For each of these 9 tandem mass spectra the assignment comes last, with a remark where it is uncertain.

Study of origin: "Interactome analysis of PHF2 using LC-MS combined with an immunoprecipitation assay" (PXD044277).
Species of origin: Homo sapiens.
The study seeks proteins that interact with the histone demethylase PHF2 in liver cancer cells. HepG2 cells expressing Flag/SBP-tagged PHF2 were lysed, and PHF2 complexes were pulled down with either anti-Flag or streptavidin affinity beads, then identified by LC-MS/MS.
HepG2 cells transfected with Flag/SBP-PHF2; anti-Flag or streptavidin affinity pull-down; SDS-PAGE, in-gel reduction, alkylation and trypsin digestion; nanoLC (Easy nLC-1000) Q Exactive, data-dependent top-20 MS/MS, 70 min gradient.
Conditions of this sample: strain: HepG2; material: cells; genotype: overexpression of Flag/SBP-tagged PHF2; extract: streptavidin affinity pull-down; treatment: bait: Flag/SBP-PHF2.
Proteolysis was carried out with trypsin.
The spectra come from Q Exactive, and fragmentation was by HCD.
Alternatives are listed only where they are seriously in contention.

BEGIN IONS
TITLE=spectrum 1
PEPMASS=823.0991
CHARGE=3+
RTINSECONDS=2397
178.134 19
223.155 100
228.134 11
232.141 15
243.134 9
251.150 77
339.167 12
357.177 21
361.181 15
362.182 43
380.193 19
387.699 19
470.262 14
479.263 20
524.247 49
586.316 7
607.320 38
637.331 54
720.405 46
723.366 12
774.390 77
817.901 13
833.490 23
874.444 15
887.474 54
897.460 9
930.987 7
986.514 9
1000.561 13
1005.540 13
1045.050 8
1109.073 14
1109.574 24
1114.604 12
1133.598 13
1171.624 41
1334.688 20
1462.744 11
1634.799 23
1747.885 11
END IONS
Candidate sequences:
1. HIEVQILGDQYGNILHLYE[+57.0215]R [0.35]
2. another sequence or form [0.65]
Annotation:
a2: 223.155
b2: 251.150
y5: 774.390
y4: 637.331
y6: 887.474
y3: 524.247
b6: 720.405
b3-H2O: 362.182
y9: 1171.624
b5: 607.320
y18++ isotope: 1109.574
b7: 833.490
y13: 1634.799
internal EVQ: 357.177
y10: 1334.688
b4: 479.263
b3: 380.193
y5++: 387.699
y2: 361.181
y14++: 874.444
y18++: 1109.073
internal IEVQ: 470.262
y7: 1000.561
b9: 1005.540
b10: 1133.598
y13++: 817.901
internal EVQ-H2O: 339.167
y11-NH3++: 723.366
y8: 1114.604
y14: 1747.885
y11: 1462.744
internal VQ: 228.134
internal IE: 243.134
b18-H2O++: 1045.050
y9++: 586.316
y15++: 930.987

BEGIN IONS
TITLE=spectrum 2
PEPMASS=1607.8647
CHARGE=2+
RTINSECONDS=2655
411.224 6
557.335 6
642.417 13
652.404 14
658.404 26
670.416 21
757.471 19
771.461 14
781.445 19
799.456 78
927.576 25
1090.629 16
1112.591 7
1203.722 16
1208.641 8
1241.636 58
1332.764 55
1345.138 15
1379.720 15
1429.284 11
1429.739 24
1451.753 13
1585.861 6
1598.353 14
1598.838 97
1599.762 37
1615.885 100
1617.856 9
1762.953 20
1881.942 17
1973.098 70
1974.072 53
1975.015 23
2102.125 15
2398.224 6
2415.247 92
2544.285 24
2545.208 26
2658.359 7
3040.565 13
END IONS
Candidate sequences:
1. KLDVTIEPSEEPLFPADELYGIVGANLKR via the M+1 peak [0.99]
Bond coverage: 14 of 28
Annotation:
y15: 1615.885
b14: 1598.838
y22: 2415.247
b7: 799.456
y18: 1973.098
b11: 1241.636
y12: 1332.764
y6: 658.404
y9: 927.576
y23: 2544.285
b6: 670.416
y16: 1762.953
y7: 757.471
b7-H2O: 781.445
b17: 1881.942
y11: 1203.722
y10: 1090.629
y19: 2102.125
y25++: 1379.720
a7: 771.461
b6-H2O: 652.404
prec-H2O++: 1598.353
a6: 642.417
b13: 1451.753
b10: 1112.591
b5: 557.335
y22-NH3: 2398.224

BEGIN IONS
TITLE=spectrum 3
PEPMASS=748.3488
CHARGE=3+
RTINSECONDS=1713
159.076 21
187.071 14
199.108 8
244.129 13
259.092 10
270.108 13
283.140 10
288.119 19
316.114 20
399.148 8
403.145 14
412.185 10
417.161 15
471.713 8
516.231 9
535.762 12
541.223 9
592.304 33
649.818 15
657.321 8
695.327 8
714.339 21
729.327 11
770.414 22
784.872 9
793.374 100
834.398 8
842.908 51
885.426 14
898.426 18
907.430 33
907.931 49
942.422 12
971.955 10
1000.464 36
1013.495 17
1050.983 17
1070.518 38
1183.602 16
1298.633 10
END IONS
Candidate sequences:
1. AATGEEVSAEDLGGADLH[+57.0215]C[+57.0215]RK [0.70]
2. another sequence or form [0.30]
Annotation:
y14++: 793.374
y15++: 842.908
y16++ isotope: 907.931
y9: 1070.518
y18++: 1000.464
y16++: 907.430
y10++: 592.304
y5: 770.414
internal TG: 159.076
y12++: 714.339
internal GEE: 316.114
internal TGE: 288.119
y16-H2O++: 898.426
y8: 1013.495
y19++: 1050.983
y10: 1183.602
internal TGEE: 417.161
y11++: 649.818
internal GE: 187.071
internal SAED: 403.145
b3: 244.129
internal TGE-H2O: 270.108
y9++: 535.762
y17++: 971.955
internal EE: 259.092
b4-H2O: 283.140
b5-H2O: 412.185
y11: 1298.633
b6-H2O: 541.223
y15-NH3++: 834.398
y4: 657.321

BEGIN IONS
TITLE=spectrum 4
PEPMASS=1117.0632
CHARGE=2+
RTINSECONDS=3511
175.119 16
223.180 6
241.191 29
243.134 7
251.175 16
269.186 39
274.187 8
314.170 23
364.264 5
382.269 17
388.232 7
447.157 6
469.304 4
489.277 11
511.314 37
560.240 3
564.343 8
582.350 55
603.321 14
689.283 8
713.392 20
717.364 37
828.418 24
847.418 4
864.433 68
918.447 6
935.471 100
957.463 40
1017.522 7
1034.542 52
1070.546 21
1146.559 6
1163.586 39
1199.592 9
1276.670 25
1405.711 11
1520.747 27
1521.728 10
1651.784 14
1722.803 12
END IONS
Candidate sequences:
1. [+42.0106]-LLLEAMDELEVAFNNTNVR [0.90]
Mass error: +1.0 ppm
Bond coverage: 17 of 18
Annotation:
y8: 935.471
y7: 864.433
b5: 582.350
y9: 1034.542
b8: 957.463
y10: 1163.586
b2: 269.186
y6: 717.364
b4: 511.314
a2: 241.191
y13: 1520.747
y11: 1276.670
b7: 828.418
internal LEA: 314.170
b9: 1070.546
b6: 713.392
b3: 382.269
b2-H2O: 251.175
y1: 175.119
y14: 1651.784
y5: 603.321
y15: 1722.803
y12: 1405.711
y4: 489.277
b10: 1199.592
y2: 274.187
b5-H2O: 564.343
internal LE: 243.134
y9-NH3: 1017.522
y3: 388.232
y8-NH3: 918.447
internal EAMD: 447.157
y10-NH3: 1146.559
b3-H2O: 364.264

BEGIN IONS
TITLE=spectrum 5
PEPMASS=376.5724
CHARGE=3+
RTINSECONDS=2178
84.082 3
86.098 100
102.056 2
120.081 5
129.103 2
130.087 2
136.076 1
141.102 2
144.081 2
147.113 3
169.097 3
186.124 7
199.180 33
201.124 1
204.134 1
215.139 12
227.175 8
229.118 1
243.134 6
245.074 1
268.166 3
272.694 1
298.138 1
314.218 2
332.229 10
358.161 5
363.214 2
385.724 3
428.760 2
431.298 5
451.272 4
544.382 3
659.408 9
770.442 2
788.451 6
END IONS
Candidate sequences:
1. LLLEDLVK[+57.0215]K [0.75]
2. another sequence or form [0.25]
Annotation:
immonium L/I: 86.098
a2: 199.180
internal LE-CO: 215.139
y2: 332.229
y5: 659.408
b2: 227.175
y6: 788.451
internal LE: 243.134
internal LED: 358.161
y3: 431.298
y7++: 451.272
y4: 544.382
immonium K-NH3: 84.082
y6-H2O++: 385.724
y1: 147.113
immonium E: 102.056
y2-H2O: 314.218
y1-NH3: 130.087
y1-H2O: 129.103
y6-H2O: 770.442
internal DL: 229.118
y4++: 272.694
internal ED: 245.074
internal DL-CO: 201.124

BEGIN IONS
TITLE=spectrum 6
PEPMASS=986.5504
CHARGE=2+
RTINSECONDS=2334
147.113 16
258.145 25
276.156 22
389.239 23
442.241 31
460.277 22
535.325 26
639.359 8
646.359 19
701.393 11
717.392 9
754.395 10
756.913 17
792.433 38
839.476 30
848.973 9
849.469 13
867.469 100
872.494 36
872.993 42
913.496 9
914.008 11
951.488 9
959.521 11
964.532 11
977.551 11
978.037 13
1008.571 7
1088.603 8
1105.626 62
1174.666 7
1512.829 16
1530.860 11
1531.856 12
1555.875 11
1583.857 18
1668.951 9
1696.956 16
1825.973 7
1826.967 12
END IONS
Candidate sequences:
1. VEGRPGASLPPLD[-18.0106]LQALEK [0.85]
2. another sequence or form [0.15]
Mass error: +3.7 ppm
Bond coverage: 9 of 18
Annotation:
b9: 867.469
y10: 1105.626
y17++ isotope: 872.993
b16++: 792.433
y17++: 872.494
b4: 442.241
a9: 839.476
a3: 258.145
y3: 389.239
y2: 276.156
y4: 460.277
internal PPLD[-18.0106]LQ: 646.359
b16: 1583.857
b15++: 756.913
b17: 1696.956
b15: 1512.829
y1: 147.113
prec-NH3++: 978.037
b17++ isotope: 849.469
b18 isotope: 1826.967
y15 isotope: 1531.856
y15: 1530.860
b10: 964.532
prec-H2O++: 977.551
y16-H2O: 1668.951
b18++: 913.496
b17++: 848.973
y10-NH3: 1088.603
b18: 1825.973
b12: 1174.666
y9: 1008.571

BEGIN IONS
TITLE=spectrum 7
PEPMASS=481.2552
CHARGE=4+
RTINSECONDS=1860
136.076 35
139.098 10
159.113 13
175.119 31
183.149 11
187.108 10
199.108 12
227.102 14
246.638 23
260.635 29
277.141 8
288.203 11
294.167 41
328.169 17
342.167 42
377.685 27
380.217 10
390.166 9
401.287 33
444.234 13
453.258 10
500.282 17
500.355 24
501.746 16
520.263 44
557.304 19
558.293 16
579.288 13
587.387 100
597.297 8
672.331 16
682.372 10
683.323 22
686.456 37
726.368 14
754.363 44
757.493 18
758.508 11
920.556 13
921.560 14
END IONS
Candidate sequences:
1. SVHSSVPLLNSK[+58.0055]DPIDR [0.35]
2. another sequence or form [0.65]
Annotation:
y1: 175.119
y4: 500.282
y8++: 501.746
y9++: 558.293
a2: 159.113
b6-H2O: 579.288
b2: 187.108
b6: 597.297

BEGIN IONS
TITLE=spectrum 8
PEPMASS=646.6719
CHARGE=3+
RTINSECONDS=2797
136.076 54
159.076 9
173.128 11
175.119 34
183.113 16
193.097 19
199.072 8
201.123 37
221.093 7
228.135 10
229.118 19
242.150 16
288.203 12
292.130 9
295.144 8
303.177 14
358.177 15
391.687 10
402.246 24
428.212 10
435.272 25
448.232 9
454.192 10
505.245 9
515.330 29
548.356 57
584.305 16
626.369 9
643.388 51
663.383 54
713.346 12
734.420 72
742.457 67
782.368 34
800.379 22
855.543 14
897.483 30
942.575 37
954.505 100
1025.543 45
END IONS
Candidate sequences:
1. IQE[+57.0215]GVESLAGYADIFLR [0.60]
2. [+57.0215]-IQEGVESLAGYADIFLR [0.05]
3. another sequence or form [0.35]
The site of the modification is ambiguous.
Annotation (top candidate):
y8: 954.505
y6: 734.420
y4: 548.356
immonium Y: 136.076
y5: 663.383
y9: 1025.543
internal SL: 201.123
y1: 175.119
b7-H2O: 782.368
y7: 897.483
y3: 435.272
b7: 800.379
internal GY-CO: 193.097
internal VE: 229.118
b5: 584.305
b2: 242.150
internal SL-H2O: 183.113
b6: 713.346
y2: 288.203
internal SL-CO: 173.128
b3: 428.212
internal AGY: 292.130
internal GY: 221.093

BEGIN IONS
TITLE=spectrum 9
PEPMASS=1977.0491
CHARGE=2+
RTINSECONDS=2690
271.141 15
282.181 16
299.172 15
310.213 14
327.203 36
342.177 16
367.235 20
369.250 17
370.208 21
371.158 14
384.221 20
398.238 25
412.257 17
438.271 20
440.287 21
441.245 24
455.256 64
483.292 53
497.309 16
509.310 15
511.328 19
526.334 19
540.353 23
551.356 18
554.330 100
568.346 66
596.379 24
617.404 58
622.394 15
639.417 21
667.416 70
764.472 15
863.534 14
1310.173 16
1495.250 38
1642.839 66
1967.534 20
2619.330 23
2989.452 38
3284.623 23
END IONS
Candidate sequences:
1. AIAIAAGVPVVPGTDAPITSLHEAHEFSNTYGFPIIFK via the M+2 peak [0.90]
Bond coverage: 10 of 37
Annotation:
b8: 667.416
y30++: 1642.839
b7: 568.346
y5: 617.404
y27: 2989.452
y27++: 1495.250
internal AIAA: 327.203
a7: 540.353
y23: 2619.330
y30: 3284.623
a8: 639.417
b5: 440.287
prec-NH3++: 1967.534
b6: 511.328
b4: 369.250
y23++: 1310.173
internal API: 282.181
b9: 764.472
internal AAGV: 299.172
b10: 863.534
internal PGTD: 371.158